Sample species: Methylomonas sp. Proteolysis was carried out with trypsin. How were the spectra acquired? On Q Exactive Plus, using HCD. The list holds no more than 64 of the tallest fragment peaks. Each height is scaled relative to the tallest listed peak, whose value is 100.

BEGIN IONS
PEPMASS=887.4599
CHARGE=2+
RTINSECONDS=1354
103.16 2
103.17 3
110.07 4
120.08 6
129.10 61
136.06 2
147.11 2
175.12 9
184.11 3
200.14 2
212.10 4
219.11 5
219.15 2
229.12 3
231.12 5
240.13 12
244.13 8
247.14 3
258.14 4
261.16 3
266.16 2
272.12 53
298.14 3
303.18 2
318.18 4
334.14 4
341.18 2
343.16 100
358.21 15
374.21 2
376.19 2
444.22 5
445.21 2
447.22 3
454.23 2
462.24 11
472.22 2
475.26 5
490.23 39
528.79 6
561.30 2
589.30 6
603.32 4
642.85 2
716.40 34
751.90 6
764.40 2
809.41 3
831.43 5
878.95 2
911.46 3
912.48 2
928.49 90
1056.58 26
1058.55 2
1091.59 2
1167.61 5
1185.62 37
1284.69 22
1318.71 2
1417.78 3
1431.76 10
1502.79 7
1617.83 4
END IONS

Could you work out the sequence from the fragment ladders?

With m/z 887.4599 and charge 2+, the precursor has a neutral mass of 1772.905 Da.

y series, read from the C-terminus, starting from water plus a proton (19.018):
y1 175.12: +156.10 = R
y2 303.18: +128.06 = Q
y3 374.21: +71.03 = A
y4 475.26: +101.05 = T
y5 603.32: +128.06 = Q
y6 716.40: +113.08 = L/I
y7 831.43: +115.03 = D
y8 928.49: +97.06 = P
y9 1056.58: +128.09 = K
y10 1185.62: +129.04 = E
y11 1284.69: +99.07 = V
y12 1431.76: +147.07 = F
y13 1502.79: +71.03 = A
y14 1617.83: +115.04 = D
Delta (MH+ - last y): 156.08 = V with the terminal +57.02

Series: b; read from: N-terminus; start: a proton (1.007):
b2 272.12: +271.11 = perhaps D + R (order unknown)
b3 343.16: +71.04 = A
b4 490.23: +147.07 = F
b5 589.30: +99.07 = V

Peptide match (+57.02)-VDAFVEKPDLQTAQR; calc. mass 1772.906 Da. Note that the steps do not separate L from I.

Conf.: 90%
Assigned peaks: 120.08: immonium F | 129.10: a1 | 175.12: y1 | 219.11: int(AF) | 219.15: int(FV-CO) | 229.12: int(VE) | 240.13: int(EK-H2O) | 244.13: a2 | 247.14: int(FV) | 258.14: int(EK) | 272.12: b2 | 303.18: y2 | 318.18: int(AFV) | 334.14: int(DAF) | 341.18: int(KPD) | 343.16: b3 | 374.21: y3 | 376.19: int(FVE) | 454.23: int(PDLQ) | 462.24: a4 | 472.22: b4-H2O | 475.26: y4 | 490.23: b4 | 528.79: y9++ | 561.30: a5 | 589.30: b5 | 603.32: y5 | 642.85: y11++ | 716.40: y6 | 751.90: y13++ | 809.41: y14++ | 831.43: y7 | 878.95: precursor-NH3++ | 911.46: y8-NH3 | 928.49: y8 | 1056.58: y9 | 1167.61: y10-H2O | 1185.62: y10 | 1284.69: y11 | 1431.76: y12 | 1502.79: y13 | 1617.83: y14